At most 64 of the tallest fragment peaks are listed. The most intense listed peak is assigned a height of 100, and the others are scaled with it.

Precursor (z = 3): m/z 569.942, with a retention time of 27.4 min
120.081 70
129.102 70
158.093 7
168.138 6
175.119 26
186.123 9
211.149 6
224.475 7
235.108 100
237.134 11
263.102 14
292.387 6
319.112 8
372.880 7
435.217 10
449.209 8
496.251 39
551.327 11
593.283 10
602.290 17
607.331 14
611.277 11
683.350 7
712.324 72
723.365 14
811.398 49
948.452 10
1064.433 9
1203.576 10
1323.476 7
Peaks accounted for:
175.12 y1+
496.25 y4+
611.28 y5+
712.32 y6+
811.40 y7+
948.45 y8+
1203.58 y11+
723.37 y14++
263.10 b2+
602.29 b6+
449.21 b9++
158.09 y1-NH3+
593.28 y11-H2O++
235.11 a2+
186.12 int. GK
237.13 int. HV
120.08 immonium F
Peptide call: N(deam)FGGKPSAHVTDSFSR
Conf.: 0.95
Modified residues: deamidation on N1 | Intensity explained: 74% | Bonds covered: 9 of 15 | Protein match: Translocon component PTEX150 (PF3D7_1436300, Q8ILA1)

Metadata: Species: Plasmodium falciparum 3D7. Sample conditions: material: infected red blood cells, mid-trophozoite stage; genotype: PTP7-GFP endogenous tag; treatment: GFP-Trap pull-down of PTP7-GFP; time: mid-trophozoite stage; medium: RPMI 1640 with human serum and AlbuMAX II, human red blood cells; extract: co-immunoprecipitation eluate (GFP-Trap). Cleavage enzyme: trypsin. The spectra were recorded on Q Exactive HF.